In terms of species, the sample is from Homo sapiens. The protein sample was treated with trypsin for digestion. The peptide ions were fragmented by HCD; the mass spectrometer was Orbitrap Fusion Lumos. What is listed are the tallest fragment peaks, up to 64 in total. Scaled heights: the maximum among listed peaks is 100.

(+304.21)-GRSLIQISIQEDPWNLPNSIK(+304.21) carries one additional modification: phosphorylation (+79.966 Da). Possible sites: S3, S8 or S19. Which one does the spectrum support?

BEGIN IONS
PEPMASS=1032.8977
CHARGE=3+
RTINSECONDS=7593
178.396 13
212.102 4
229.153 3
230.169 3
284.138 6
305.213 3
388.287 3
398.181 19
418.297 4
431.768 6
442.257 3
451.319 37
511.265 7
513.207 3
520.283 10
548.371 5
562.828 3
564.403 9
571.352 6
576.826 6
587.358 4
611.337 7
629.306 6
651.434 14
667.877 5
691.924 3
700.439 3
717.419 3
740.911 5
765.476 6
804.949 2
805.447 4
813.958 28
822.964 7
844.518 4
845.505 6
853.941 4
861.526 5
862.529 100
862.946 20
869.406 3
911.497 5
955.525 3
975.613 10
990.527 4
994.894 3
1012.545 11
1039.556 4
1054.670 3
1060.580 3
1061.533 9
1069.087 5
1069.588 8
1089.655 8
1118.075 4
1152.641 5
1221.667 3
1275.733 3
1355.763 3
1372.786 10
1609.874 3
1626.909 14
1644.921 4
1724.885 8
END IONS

There is a fit between b6^2 at 520.283, b7^2 at 576.826 and b7 at 1152.641 and S3, and none between b6^2 at 520.283, b7^2 at 576.826 and b7 at 1152.641 and S8. The evidence from y3 at 651.434, y5 at 862.529 and b12^2 at 862.946 fits S3 and not S19. (+304.21)-GRS(+79.97)LIQISIQEDPWNLPNSIK(+304.21), with S3 as the site.

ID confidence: very high
Interpreted peaks:
862.529 → y5
451.319 → y1
813.958 → b12-H3PO4^2
862.946 → b12^2
398.181 → int. PWN
651.434 → y3
1626.909 → b12-H3PO4
1012.545 → b15-H3PO4^2
975.613 → y6
1372.786 → y9
520.283 → b6^2
1061.533 → b15^2
564.403 → y2
1089.655 → y7
1724.885 → b12
1069.588 → b16-H3PO4^2 isotope
611.337 → b8-H2O^2
511.265 → int. PWNL
765.476 → y4
431.768 → y5^2
284.138 → int. PW
576.826 → b7^2
845.505 → y5-NH3
571.352 → b8-H3PO4^2
740.911 → b10^2
1152.641 → b7
1069.087 → b16-H3PO4^2
911.497 → b5
667.877 → b9-H2O^2
587.358 → b3-H3PO4
1039.556 → b6
212.102 → int. PN
844.518 → y5-H2O
853.941 → b12-H2O^2
1118.075 → b16^2
1355.763 → y9-NH3
700.439 → b4-H3PO4
691.924 → b10-H3PO4^2
305.213 → cleaved tag
1054.670 → b7-H3PO4
955.525 → b14-H3PO4^2
513.207 → int. DPWN
1275.733 → y8
1221.667 → b8-H2O